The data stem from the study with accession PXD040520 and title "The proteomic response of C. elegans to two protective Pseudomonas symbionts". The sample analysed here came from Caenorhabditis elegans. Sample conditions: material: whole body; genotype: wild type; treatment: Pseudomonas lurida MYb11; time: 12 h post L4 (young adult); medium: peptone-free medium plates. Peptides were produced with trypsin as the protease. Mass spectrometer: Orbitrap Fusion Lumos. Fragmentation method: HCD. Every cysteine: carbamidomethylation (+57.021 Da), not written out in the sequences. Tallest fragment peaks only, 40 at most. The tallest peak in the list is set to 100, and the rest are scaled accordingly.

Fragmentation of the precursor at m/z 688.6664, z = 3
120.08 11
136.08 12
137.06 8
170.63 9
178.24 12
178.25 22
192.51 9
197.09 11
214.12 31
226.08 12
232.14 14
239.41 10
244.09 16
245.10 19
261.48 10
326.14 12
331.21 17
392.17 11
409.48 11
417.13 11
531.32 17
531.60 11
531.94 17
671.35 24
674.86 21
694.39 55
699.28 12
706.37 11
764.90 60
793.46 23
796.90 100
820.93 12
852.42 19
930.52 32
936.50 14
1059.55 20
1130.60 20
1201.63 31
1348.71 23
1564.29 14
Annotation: 120.08 imm. F, 136.08 imm. Y, 197.09 b2-NH3, 214.12 b2, 226.08 internal NE-H2O, 232.14 y2, 244.09 internal NE, 245.10 internal PM(ox), 326.14 b3-NH3, 331.21 y3, 531.32 y5, 674.86 y12 2+, 694.39 y6, 764.90 y14-CH4SO 2+, 793.46 y7, 796.90 y14 2+, 852.42 y15-H2O 2+, 930.52 y8, 1059.55 y9, 1130.60 y10, 1201.63 y11, 1348.71 y12
Peptide: VNEEPM(ox)FAAEHVYSIVGR, 99%
Explained intensity: 72%
Backbone bonds with an ion: 12 of 17
Residues the ladder does not order: V1-N2, P5-M6, S14-I15, G17-R18